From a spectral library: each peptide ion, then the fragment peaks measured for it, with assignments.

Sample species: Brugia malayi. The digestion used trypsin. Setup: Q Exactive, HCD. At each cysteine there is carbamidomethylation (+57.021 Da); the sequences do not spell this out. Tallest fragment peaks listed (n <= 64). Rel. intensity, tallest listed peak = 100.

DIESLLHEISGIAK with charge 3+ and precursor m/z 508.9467
102.055|3 "immonium E"
104.469|3
110.071|33 "immonium H"
118.228|3
119.049|4
120.081|22
129.102|21 "y(1)-H2O"
130.065|4
130.086|9 "y(1)-NH3"
136.075|8
137.237|4
141.101|6
143.117|4
147.112|13 "y(1)"
149.604|3
156.101|13
173.127|4
175.118|5
183.112|11
192.621|3
199.070|8 "internal-ES-H2O"
201.113|5
201.123|100 "a(2)"
201.132|4
217.081|6 "internal-ES"
218.149|13 "y(2)"
221.226|3
229.117|13 "b(2)"
249.096|4 "internal-HE-H2O"
251.149|8 "internal-LH"
259.109|3
267.107|10 "internal-HE"
288.052|3
312.154|4
317.334|4
330.165|10 "a(3)"
388.255|5 "y(4)"
427.738|7 "y(8)++"
475.282|4 "y(5)"
484.281|8 "y(9)++"
513.756|3
546.668|4
584.336|10 "y(11)++"
588.368|4 "y(6)"
639.851|18 "y(12)-H2O++"
648.858|54 "y(12)++"
699.402|4 "y(7)-H2O"
854.466|7 "y(8)"
1066.056|5
1280.930|4
Confidence: 99%

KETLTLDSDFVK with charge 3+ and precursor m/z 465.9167
101.071|8
103.054|5
110.071|13
120.081|100 "immonium F"
129.102|49 "y(1)-H2O"
130.050|5
130.086|29 "y(1)-NH3"
136.075|15
141.102|5
143.118|6
147.112|39 "y(1)"
157.060|8
157.133|5
159.091|7
167.117|24
169.133|6
175.071|11 "internal-DS-CO"
175.119|10
183.112|9
185.055|26 "internal-DS-H2O"
185.128|15
187.144|24 "internal-TL-CO"
195.112|5
197.128|7 "y(3)++"
197.164|8
201.123|17 "internal-LD-CO"
203.066|14 "internal-DS"
213.086|7
215.138|10 "internal-TL"
219.149|13
228.097|5
229.118|18 "internal-LD"
230.149|5 "a(2)"
235.107|14 "internal-DF-CO"
240.134|17 "b(2)-H2O"
241.118|9 "b(2)-NH3"
246.181|19 "y(2)"
258.144|26 "b(2)"
263.102|8 "internal-DF"
298.175|5
300.082|32 "internal-DSD-H2O"
318.092|32 "internal-DSD"
323.170|10
341.181|11 "b(3)-H2O"
350.134|14 "internal-SDF"
359.191|22 "b(3)"
371.227|4
393.249|16 "y(3)"
424.218|6
437.165|9
442.228|11
444.280|5 "a(4)"
454.265|6 "b(4)-H2O"
472.276|20 "b(4)"
508.276|8 "y(4)"
537.302|6
555.312|41 "b(5)-H2O"
573.322|27 "b(5)"
595.307|31 "y(5)"
692.323|7 "y(6)-H2O"
701.416|8
710.333|63 "y(6)"
816.443|7
823.417|16 "y(7)"
Confidence: 99%

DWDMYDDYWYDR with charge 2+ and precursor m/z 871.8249
101.071|8
102.055|10
110.071|11
115.086|11
116.070|8
120.081|23
126.091|7
129.102|15
130.065|90
130.086|8
130.097|7
132.080|40
133.042|9
136.075|83 "immonium Y"
138.054|7
143.045|41
147.112|9
158.083|19
158.092|9 "y(1)-NH3"
159.091|70 "immonium W"
169.075|19
169.097|8
170.059|13
171.076|10
171.112|7
175.118|63 "y(1)"
181.096|10
183.112|12
183.149|9
185.055|17
186.087|7
187.086|36
199.180|13
201.123|9
204.086|8
204.134|8
213.086|8
213.159|10
219.079|13
227.174|7
251.101|9 "internal-YD-CO"
256.107|11
267.115|8
274.117|100 "a(2)"
279.096|9 "internal-YD"
284.102|30 "b(2)-H2O"
285.085|10
290.145|10 "y(2)"
300.081|14
302.112|58 "b(2)"
315.165|9
322.154|8 "internal-YW-CO"
350.148|8 "internal-YW"
394.123|12 "internal-YDD"
417.113|7
417.139|72 "b(3)"
453.209|22 "y(3)"
639.286|18 "y(4)"
802.348|20 "y(5)"
917.377|24 "y(6)"
1032.403|34 "y(7)"
1195.464|37 "y(8)"
1326.496|13 "y(9)"
1441.532|22 "y(10)"
Confidence: 98%

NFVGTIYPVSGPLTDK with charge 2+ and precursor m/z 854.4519
101.071|6
115.086|8
120.080|76 "immonium F"
127.086|19 "internal-GP-CO"
129.102|12 "y(1)-H2O"
130.065|22
130.086|8 "y(1)-NH3"
136.075|33 "immonium Y"
147.112|18 "y(1)"
155.081|21 "internal-GP"
158.092|8
169.096|7
169.133|21 "internal-PV-CO"
172.075|6
173.128|6
175.086|18
175.118|15
183.148|11 "internal-PL-CO"
189.102|7
197.128|14 "internal-PV"
198.123|6
199.180|7
201.123|6
211.143|9 "internal-PL"
217.096|21
224.102|6 "internal-SGP-H2O"
226.118|7
226.154|6
234.123|100 "a(2)"
240.134|14
242.112|13 "internal-SGP"
242.149|16
245.091|7 "b(2)-NH3"
254.149|13
256.144|7
262.118|44 "b(2)"
262.139|8 "y(2)"
268.165|9 "internal-GPL"
270.144|19
284.159|7 "internal-PVS"
302.148|17
316.165|6
327.202|6
343.175|7 "b(3)-H2O"
344.158|7 "b(3)-NH3"
361.185|39 "b(3)"
363.185|16 "y(3)"
438.232|6 "internal-PVSGP"
501.245|11 "b(5)-H2O"
519.255|6 "b(5)"
523.322|6
573.322|15 "y(5)"
597.300|6
614.329|11 "b(6)-H2O"
628.338|14
630.343|16 "y(6)"
632.337|6 "b(6)"
717.376|22 "y(7)"
791.399|9
913.496|65 "y(9)"
922.440|6
1076.558|56 "y(10)"
1189.641|12 "y(11)"
1347.717|26 "y(13)"
Confidence: 99%